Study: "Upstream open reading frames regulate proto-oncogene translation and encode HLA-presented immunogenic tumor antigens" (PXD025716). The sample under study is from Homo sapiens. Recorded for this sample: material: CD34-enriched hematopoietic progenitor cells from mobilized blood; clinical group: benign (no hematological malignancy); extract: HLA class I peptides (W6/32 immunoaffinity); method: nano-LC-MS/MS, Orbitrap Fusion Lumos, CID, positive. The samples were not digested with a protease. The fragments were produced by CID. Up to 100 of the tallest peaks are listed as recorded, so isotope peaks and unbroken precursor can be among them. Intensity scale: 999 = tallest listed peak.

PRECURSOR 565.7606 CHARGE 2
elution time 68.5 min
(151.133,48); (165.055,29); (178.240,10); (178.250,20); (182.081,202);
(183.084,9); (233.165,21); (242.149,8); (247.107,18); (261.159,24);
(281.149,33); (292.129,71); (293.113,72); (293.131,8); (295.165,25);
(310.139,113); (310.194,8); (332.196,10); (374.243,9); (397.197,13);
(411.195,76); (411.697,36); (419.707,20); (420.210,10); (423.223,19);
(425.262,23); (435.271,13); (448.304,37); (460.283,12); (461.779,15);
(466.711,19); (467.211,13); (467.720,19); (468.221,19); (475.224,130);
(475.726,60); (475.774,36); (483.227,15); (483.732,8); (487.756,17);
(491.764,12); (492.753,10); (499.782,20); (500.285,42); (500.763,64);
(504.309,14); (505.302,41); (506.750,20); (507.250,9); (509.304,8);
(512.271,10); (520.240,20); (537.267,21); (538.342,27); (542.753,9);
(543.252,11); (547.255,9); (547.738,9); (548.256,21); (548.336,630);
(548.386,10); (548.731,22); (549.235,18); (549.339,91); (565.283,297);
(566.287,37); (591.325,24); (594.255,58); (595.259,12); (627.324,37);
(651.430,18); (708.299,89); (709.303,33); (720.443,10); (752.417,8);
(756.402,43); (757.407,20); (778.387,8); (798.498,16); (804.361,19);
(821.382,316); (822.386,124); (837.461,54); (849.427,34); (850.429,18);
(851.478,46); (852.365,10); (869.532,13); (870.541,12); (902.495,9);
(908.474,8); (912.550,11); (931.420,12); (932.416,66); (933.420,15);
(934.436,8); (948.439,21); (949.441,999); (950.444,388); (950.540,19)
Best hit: YPADFNIQY (0.99)
Mods: none
Precursor error: -1.2 ppm
Cleavages seen: 4 of 8
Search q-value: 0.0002
Protein match: Integrator complex subunit 10 (INTS10, Q9NVR2)
Location: 36-44
Annotated peaks: 182.081 = y1; 310.139 = y2; 423.223 = y3; 537.267 = y4; 594.255 = b5; 708.299 = b6; 821.382 = b7; 949.441 = b8; 292.129 = y2-H2O; 293.113 = y2-NH3; 520.240 = y4-NH3; 804.361 = b7-NH3; 932.416 = b8-NH3; 242.149 = internal IQ; 183.084 = y1 M+1; 293.131 = y2-H2O M+1; 595.259 = b5 M+1; 709.303 = b6 M+1; 822.386 = b7 M+1; 933.420 = b8-NH3 M+1; 950.444 = b8 M+1